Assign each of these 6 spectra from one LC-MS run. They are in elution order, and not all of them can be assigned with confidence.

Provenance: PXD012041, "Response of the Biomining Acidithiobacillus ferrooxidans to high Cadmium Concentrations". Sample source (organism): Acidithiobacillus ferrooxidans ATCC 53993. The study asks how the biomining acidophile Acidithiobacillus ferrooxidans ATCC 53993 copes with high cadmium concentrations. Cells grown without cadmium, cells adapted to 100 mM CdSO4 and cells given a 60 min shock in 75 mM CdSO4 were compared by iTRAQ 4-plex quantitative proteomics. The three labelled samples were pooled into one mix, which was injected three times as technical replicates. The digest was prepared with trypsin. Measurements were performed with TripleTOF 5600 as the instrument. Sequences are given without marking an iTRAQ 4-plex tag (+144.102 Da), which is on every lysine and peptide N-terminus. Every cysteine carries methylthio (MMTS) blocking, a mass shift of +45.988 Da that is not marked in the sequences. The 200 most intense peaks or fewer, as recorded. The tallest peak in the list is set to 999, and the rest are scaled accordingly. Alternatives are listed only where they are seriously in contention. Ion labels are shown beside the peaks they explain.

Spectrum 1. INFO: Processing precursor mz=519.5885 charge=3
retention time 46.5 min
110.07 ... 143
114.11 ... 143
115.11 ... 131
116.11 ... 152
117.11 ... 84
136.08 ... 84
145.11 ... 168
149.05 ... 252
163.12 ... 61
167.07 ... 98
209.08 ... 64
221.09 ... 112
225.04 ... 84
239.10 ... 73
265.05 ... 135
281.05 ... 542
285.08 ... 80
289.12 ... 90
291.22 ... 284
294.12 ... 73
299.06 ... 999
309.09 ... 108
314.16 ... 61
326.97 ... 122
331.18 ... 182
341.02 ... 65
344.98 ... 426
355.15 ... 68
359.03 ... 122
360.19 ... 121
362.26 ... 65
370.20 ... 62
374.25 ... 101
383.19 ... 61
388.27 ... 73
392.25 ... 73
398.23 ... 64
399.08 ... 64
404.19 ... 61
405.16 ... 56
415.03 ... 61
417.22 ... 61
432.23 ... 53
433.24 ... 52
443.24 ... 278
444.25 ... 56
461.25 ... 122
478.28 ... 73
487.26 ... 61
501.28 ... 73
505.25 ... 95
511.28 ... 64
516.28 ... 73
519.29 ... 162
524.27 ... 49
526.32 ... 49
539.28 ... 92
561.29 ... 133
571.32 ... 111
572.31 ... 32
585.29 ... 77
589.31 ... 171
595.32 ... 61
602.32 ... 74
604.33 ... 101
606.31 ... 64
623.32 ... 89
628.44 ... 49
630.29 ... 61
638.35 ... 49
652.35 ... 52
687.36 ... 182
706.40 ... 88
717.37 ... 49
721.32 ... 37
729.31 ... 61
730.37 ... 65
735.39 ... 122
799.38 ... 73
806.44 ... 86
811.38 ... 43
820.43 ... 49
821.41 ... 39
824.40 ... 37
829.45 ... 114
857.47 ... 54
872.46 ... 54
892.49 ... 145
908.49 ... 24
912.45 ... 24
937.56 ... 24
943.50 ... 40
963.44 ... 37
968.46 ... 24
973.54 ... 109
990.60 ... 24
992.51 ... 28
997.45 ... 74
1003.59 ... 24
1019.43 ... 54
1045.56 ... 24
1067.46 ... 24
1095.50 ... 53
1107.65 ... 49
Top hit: unidentified
Neutral mass: 1555.744 Da

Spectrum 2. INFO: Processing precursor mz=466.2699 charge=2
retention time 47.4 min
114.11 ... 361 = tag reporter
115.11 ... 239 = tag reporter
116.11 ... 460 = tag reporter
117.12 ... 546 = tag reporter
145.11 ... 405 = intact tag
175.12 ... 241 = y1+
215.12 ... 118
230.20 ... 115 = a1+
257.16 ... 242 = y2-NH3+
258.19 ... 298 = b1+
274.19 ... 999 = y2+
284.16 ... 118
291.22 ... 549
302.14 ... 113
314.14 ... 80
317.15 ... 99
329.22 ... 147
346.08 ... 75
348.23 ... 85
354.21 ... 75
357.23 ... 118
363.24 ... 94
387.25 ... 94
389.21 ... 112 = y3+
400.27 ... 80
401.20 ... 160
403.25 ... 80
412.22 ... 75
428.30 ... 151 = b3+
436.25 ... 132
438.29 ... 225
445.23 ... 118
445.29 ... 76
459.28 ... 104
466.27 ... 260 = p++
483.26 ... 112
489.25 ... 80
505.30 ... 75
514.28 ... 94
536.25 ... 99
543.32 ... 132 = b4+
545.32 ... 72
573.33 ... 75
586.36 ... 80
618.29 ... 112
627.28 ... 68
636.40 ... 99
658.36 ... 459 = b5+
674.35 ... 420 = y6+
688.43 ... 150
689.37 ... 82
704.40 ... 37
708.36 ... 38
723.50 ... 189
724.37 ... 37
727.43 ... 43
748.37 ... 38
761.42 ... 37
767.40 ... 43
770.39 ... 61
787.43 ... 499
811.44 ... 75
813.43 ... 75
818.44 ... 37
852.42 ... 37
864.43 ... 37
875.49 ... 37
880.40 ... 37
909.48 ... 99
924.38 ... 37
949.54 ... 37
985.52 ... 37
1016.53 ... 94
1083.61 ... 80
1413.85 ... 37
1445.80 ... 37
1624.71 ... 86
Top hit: LAVDDVR
Probability correct: 0.65
Also possible: -
Neutral mass: 930.525 Da

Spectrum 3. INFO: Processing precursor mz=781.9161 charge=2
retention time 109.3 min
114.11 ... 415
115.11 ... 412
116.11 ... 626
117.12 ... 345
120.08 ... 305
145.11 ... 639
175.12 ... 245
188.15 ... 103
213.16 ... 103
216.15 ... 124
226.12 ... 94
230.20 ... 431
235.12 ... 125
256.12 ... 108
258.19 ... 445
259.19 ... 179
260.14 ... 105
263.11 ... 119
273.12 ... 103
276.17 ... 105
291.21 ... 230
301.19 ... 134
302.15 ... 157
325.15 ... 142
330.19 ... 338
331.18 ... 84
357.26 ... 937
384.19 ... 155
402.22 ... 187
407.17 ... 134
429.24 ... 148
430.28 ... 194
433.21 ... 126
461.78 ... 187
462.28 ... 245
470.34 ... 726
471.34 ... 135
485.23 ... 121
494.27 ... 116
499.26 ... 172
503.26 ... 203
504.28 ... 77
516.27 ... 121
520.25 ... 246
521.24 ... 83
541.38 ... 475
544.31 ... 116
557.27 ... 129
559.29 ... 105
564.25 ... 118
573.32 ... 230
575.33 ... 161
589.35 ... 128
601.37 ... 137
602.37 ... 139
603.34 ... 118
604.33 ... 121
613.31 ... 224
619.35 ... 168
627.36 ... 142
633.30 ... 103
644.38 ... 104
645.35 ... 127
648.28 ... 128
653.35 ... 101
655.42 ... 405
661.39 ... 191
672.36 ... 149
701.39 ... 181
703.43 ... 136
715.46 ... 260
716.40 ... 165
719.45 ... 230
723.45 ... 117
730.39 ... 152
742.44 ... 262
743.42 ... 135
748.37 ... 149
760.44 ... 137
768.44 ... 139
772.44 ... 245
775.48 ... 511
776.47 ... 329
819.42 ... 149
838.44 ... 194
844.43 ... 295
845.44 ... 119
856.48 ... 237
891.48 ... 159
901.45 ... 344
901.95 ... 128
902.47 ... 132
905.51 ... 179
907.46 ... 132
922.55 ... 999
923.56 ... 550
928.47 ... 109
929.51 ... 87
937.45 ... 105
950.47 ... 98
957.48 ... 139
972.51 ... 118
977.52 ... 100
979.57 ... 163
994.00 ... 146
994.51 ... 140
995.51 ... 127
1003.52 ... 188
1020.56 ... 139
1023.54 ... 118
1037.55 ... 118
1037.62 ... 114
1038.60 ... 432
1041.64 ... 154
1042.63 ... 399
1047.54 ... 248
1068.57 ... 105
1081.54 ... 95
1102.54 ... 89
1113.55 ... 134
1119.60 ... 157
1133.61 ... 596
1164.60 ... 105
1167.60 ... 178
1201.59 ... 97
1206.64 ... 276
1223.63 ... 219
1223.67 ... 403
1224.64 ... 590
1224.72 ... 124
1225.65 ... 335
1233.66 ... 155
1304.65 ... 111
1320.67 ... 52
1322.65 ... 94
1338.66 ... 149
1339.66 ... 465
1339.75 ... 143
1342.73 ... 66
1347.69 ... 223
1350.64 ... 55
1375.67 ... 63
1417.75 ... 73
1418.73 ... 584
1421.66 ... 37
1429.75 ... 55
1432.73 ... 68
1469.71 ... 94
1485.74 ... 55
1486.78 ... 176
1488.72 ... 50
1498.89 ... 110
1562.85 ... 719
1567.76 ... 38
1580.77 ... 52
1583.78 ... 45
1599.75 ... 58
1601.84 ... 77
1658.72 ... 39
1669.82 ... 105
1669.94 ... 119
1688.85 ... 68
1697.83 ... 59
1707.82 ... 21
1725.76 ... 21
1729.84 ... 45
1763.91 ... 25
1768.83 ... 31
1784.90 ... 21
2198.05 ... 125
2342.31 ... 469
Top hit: no peptide assigned
Neutral mass: 1561.818 Da

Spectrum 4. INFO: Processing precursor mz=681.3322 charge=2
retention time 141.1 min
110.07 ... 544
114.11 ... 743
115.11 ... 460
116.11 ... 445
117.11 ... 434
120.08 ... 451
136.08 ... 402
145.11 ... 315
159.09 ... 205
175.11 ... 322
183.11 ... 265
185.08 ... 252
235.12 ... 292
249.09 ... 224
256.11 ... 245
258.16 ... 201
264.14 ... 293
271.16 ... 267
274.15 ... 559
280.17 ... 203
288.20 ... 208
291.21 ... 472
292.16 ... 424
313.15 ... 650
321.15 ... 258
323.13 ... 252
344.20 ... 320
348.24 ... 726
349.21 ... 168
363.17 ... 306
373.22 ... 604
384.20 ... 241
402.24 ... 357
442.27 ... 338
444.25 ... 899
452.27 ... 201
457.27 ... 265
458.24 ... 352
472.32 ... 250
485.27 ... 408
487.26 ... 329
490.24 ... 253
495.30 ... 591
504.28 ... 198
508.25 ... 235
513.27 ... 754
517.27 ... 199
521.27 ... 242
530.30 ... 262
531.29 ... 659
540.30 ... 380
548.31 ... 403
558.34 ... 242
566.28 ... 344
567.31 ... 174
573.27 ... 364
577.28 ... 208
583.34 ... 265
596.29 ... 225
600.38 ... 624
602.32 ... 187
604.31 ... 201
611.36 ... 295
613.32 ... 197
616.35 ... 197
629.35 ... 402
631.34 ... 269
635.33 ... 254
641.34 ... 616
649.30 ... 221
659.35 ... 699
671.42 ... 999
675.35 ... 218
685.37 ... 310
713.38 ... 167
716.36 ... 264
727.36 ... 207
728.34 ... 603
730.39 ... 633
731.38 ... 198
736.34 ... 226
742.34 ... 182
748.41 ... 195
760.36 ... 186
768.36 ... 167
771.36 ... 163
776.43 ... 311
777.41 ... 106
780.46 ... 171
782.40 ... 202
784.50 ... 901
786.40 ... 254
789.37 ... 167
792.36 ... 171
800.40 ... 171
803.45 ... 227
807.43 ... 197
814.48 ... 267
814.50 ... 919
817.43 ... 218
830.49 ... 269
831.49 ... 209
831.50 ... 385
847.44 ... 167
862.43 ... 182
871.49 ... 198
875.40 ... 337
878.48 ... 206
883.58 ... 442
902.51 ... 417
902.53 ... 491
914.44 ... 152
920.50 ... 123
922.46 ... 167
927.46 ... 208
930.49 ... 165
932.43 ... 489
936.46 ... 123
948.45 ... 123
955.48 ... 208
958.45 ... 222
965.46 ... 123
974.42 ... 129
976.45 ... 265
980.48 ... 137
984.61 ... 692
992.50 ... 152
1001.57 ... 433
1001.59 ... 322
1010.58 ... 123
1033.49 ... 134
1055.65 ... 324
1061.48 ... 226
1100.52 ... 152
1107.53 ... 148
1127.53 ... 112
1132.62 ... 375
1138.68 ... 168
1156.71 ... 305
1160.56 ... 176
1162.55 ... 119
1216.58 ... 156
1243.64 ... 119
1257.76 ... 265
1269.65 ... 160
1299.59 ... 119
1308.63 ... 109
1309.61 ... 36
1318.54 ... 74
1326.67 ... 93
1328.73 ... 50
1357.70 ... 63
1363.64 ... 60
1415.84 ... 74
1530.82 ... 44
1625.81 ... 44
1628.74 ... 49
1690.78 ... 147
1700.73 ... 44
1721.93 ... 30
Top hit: unassigned
Neutral mass: 1360.650 Da

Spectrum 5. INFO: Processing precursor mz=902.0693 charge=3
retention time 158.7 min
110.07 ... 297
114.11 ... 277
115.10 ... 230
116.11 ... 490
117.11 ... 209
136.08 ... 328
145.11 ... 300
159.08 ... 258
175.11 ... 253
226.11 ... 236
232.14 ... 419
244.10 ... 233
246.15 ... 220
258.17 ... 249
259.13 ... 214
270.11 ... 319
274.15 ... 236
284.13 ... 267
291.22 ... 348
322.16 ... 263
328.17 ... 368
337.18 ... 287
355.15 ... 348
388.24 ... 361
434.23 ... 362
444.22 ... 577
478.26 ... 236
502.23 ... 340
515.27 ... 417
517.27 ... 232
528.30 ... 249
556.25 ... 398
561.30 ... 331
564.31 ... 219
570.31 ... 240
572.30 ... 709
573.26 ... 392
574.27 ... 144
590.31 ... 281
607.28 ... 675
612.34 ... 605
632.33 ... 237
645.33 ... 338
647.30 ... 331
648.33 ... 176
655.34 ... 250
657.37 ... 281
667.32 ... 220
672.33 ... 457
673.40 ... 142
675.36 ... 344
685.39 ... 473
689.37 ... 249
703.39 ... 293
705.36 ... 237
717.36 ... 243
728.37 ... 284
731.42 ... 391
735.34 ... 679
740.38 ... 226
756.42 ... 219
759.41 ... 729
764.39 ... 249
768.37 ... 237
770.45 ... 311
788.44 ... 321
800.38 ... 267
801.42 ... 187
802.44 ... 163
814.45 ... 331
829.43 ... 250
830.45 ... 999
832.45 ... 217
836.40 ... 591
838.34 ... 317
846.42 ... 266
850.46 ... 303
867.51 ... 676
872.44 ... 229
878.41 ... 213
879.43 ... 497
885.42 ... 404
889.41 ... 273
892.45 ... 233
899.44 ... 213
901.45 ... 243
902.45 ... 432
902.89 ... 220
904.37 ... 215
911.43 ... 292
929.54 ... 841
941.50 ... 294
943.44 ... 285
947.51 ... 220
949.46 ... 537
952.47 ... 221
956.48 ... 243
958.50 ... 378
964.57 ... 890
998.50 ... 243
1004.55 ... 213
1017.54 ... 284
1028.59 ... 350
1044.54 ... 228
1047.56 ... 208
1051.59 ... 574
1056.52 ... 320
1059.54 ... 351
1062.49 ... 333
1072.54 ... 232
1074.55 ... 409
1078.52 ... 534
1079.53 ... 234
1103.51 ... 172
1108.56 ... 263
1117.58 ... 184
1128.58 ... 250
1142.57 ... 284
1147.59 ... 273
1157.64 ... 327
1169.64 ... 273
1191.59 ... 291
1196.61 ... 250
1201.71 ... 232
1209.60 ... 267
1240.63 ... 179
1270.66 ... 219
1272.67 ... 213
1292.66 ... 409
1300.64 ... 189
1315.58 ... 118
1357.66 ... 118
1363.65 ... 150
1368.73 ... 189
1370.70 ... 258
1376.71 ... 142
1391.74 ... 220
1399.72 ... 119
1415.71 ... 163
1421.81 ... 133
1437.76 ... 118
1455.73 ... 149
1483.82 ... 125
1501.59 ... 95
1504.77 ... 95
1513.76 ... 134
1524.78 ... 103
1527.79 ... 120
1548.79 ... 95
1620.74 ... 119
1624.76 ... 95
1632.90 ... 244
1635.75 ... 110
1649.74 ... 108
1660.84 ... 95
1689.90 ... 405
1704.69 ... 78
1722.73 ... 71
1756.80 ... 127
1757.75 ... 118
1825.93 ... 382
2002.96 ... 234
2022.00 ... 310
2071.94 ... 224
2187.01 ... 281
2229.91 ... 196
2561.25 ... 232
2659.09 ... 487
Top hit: no confident match
Neutral mass: 2703.186 Da
Several fragments fit a peptide of similar m/z: IPQEFAVVEGGELAPVHGQIVTLEITQYPDGR (4+, m/z 902.47): y2+ 232.14, y4+ 444.22, y5+ 607.28, y6+ 735.34, b5+ 759.41, b6+ 830.45, b8+ 1028.59, b9+ 1157.64

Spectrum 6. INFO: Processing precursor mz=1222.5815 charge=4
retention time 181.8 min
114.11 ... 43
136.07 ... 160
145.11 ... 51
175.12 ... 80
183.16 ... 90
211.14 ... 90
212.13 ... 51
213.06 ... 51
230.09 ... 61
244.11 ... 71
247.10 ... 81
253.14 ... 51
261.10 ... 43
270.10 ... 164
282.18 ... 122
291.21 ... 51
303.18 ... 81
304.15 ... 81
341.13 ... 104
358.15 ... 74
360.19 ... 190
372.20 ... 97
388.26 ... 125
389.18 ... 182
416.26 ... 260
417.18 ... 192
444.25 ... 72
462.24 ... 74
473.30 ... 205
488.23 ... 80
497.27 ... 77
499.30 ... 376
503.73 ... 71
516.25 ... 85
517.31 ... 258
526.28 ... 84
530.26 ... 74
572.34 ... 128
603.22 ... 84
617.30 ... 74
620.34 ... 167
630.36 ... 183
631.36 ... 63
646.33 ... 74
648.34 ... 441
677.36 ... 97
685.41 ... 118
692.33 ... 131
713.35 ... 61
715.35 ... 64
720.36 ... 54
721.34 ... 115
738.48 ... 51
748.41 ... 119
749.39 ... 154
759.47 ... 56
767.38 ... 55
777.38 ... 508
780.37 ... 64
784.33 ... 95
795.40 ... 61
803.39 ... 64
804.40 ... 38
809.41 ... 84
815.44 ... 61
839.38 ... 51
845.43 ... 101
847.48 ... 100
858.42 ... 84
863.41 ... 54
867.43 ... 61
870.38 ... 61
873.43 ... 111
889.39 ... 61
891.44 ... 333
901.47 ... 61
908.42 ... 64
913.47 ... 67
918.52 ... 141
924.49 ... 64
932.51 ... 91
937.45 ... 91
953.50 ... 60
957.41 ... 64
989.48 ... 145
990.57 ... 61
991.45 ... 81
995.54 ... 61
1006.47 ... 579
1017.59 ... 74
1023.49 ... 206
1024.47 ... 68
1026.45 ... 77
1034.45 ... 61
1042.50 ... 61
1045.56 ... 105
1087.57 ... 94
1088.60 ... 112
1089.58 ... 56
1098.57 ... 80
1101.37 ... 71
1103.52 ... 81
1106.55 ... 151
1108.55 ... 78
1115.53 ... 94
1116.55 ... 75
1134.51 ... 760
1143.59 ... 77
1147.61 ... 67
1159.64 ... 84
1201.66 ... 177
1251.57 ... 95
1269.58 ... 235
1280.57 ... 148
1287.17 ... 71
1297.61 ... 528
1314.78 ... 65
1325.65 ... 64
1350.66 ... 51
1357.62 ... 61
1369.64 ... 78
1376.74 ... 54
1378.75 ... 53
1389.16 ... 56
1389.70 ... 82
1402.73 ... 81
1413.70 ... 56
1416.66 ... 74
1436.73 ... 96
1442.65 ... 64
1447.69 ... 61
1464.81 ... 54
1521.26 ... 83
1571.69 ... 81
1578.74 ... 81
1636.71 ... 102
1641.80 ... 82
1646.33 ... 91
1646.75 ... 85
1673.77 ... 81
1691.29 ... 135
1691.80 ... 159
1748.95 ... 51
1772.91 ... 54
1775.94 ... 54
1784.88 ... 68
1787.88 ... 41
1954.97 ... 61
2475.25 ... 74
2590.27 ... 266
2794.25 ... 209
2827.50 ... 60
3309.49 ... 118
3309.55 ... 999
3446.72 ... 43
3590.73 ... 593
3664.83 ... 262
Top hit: no reliable match
Neutral mass: 4886.297 Da